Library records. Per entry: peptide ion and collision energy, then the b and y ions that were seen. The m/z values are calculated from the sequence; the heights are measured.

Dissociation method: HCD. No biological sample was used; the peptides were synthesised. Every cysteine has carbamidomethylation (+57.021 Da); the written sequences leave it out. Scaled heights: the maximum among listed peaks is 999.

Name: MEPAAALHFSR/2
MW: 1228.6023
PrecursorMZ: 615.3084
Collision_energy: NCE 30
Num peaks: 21
175.119 22 y(1)
261.090 125 b(2)
262.151 20 y(2)
330.185 5 y(5)++
358.143 5 b(3)
365.703 16 y(6)++
401.222 83 y(7)++
409.219 62 y(3)
429.180 8 b(4)
436.741 73 y(8)++
485.267 999 y(9)++
500.217 8 b(5)
546.278 149 y(4)
549.788 8 y(10)++
571.254 16 b(6)
659.362 110 y(5)
730.399 143 y(6)
801.437 205 y(7)
872.474 134 y(8)
969.526 434 y(9)
1098.569 16 y(10)

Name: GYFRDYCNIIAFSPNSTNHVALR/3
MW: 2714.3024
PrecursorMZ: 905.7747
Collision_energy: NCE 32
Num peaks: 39
175.119 110 y(1)
221.092 26 b(2)
288.203 44 y(2)
298.187 23 y(5)++
359.240 181 y(3)
368.160 16 b(3)
401.680 26 b(6)++
449.249 34 y(8)++
458.309 116 y(4)
481.695 44 b(7)++
506.270 53 y(9)++
524.262 36 b(4)
538.716 166 b(8)++
554.797 482 y(10)++
595.258 246 b(9)++
595.367 104 y(5)
598.313 180 y(11)++
639.289 55 b(5)
651.800 25 b(10)++
671.847 50 y(12)++
687.319 31 b(11)++
707.365 47 y(13)++
709.410 80 y(6)
802.352 69 b(6)
810.458 104 y(7)
897.490 170 y(8)
962.383 112 b(7)
1011.533 171 y(9)
1076.425 511 b(8)
1108.586 999 y(10)
1189.510 392 b(9)
1195.618 442 y(11)
1302.594 123 b(10)
1342.686 285 y(12)
1373.631 195 b(11)
1413.723 293 y(13)
1520.699 60 b(12)
1526.807 74 y(14)
1607.731 52 b(13)

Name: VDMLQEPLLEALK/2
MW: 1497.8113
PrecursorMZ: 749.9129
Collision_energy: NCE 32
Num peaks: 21
147.113 293 y(1)
215.103 425 b(2)
260.197 146 y(2)
331.234 236 y(3)
346.143 709 b(3)
392.252 54 y(7)++
459.227 118 b(4)
460.277 235 y(4)
520.803 29 y(9)++
573.361 155 y(5)
577.345 23 y(10)++
587.286 76 b(5)
686.445 55 y(6)
716.328 92 b(6)
783.497 999 y(7)
813.381 15 b(7)
912.540 441 y(8)
1040.599 390 y(9)
1153.683 194 y(10)
1284.723 44 y(11)
1399.750 25 y(12)

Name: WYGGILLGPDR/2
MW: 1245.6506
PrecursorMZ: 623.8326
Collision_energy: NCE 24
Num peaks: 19
175.119 30 y(1)
290.146 3 y(2)
350.150 230 b(2)
387.199 53 y(3)
407.171 47 b(3)
444.220 395 y(4)
464.193 44 b(4)
530.793 13 y(10)++
557.304 200 y(5)
577.277 87 b(5)
670.388 326 y(6)
690.361 64 b(6)
783.472 60 y(7)
803.445 58 b(7)
840.494 101 y(8)
860.466 10 b(8)
897.515 999 y(9)
1060.579 186 y(10)
1072.546 4 b(10)

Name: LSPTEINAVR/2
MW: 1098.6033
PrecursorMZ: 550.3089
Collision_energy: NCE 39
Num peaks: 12
175.119 845 y(1)
201.123 365 b(2)
274.187 69 y(2)
345.224 124 y(3)
351.201 72 y(6)++
450.251 275 y(8)++
459.267 344 y(4)
572.352 512 y(5)
701.394 759 y(6)
802.442 999 y(7)
899.495 416 y(8)
986.527 121 y(9)

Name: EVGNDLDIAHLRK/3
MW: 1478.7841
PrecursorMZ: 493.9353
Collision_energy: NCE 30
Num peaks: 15
147.113 325 y(1)
229.118 134 b(2)
303.214 34 y(2)
312.701 38 y(5)++
369.243 94 y(6)++
416.298 44 y(3)
426.756 246 y(7)++
483.298 235 y(8)++
540.812 509 y(9)++
553.357 80 y(4)
597.833 121 y(10)++
624.394 137 y(5)
626.344 999 y(11)++
675.878 85 y(12)++
852.505 66 y(7)